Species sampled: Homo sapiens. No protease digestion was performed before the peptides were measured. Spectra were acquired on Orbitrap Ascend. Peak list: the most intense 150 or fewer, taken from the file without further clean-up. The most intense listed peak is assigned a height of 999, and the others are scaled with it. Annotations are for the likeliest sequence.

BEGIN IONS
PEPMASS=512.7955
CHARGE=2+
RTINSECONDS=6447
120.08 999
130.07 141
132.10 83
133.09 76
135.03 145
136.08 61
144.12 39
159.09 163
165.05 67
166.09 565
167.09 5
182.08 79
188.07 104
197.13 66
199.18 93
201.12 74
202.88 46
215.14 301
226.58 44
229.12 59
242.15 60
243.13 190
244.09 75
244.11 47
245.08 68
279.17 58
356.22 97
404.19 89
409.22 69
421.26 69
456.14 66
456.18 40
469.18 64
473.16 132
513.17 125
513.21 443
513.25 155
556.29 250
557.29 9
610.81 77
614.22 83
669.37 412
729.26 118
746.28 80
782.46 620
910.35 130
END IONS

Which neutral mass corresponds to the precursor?
The expression (m/z − 1.00728) × 2 evaluates to 1023.576 Da.

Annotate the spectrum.
m/z 166.09: y(1)
m/z 409.22: y(3)
m/z 556.29: y(4)
m/z 669.37: y(5)
m/z 782.46: y(6)
m/z 243.13: b(2)
m/z 356.22: b(3)
m/z 215.14: a(2)
m/z 120.08: imm F
m/z 167.09: y(1) iso1
m/z 557.29: y(4) iso1

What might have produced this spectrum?
LEIIFSRF (prob. 99%)

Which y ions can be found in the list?
y1, y3, y4, y5 and y6.

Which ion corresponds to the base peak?
The peak at m/z 120.08 comes from imm F, that is, the immonium ion of phenylalanine.

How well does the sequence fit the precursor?
m/z (calc) = 512.7949; error = +1.1 ppm.